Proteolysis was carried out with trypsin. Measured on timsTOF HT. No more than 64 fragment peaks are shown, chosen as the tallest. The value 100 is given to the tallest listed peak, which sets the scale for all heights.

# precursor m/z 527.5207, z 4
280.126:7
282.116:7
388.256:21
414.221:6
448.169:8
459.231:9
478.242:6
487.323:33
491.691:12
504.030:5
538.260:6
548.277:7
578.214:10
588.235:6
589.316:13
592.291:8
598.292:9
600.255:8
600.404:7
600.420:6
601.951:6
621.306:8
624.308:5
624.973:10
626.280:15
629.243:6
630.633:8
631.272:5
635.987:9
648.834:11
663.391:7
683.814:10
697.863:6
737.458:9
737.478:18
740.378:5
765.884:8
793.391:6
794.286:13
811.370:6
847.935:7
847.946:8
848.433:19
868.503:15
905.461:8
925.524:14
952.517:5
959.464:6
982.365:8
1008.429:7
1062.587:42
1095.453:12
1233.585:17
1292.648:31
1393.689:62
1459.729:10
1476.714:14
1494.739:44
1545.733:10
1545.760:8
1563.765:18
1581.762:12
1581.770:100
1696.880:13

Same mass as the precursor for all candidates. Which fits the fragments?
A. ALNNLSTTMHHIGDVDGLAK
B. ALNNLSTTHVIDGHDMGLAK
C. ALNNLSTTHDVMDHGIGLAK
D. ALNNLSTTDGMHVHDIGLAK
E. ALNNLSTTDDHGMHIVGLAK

It's E: ALNNLSTTDDHGMHIVGLAK. Tally of matched b and y ions: 7 for A, 7 for B, 7 for C, 8 for D and 14 for E.

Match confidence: 99%
Ion assignments: y15 1581.770; y13 1393.689; y14 1494.739; y10 1062.587; y5 487.323; y12 1292.648; y4 388.256; y15-H2O 1563.765; y8 868.503; y14-H2O 1476.714; y9 925.524; y11 2+ 589.316; y7 737.458; b18 3+ 630.633; y6 600.404; y16 2+ 847.935